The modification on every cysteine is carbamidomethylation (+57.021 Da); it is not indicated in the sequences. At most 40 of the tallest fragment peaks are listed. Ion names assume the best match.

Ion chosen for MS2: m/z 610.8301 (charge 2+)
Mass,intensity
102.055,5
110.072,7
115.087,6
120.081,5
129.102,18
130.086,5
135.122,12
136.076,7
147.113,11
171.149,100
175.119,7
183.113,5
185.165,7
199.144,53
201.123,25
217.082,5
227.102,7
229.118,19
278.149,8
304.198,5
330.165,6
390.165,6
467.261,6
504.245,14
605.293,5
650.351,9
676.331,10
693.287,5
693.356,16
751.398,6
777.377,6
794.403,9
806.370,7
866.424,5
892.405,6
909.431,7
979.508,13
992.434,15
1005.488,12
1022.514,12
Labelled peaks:
immonium E: 102.055
y1-H2O+: 129.102
y1-NH3+: 130.086
immonium Y: 136.076
y1+: 147.113
a2+: 171.149
b2+: 199.144
int LD-CO: 201.123
int DT: 217.082
int PE: 227.102
int LD: 229.118
y2+: 304.198
int LDT: 330.165
int PEY: 390.165
y3+: 467.261
y5-NH3+: 676.331
y5+: 693.356
y6-NH3+: 777.377
y6+: 794.403
y7-NH3+: 892.405
y7+: 909.431
y8-NH3+: 1005.488
y8+: 1022.514
Possible peptides:
* VVLDTPEYR[Deamidated]K [good, 90%]
Mods: citrullination on R9
Formula: C55H89N13O18
Mass error: +0.6 ppm
Matched intensity: 72%
Neutral mass: 1219.646 Da
Order taken from the database: P6-E7

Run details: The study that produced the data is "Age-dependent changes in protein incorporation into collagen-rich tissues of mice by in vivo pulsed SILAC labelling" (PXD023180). Species of origin: Mus musculus. Proteins were proteolysed with trypsin. Fragmentation used: HCD.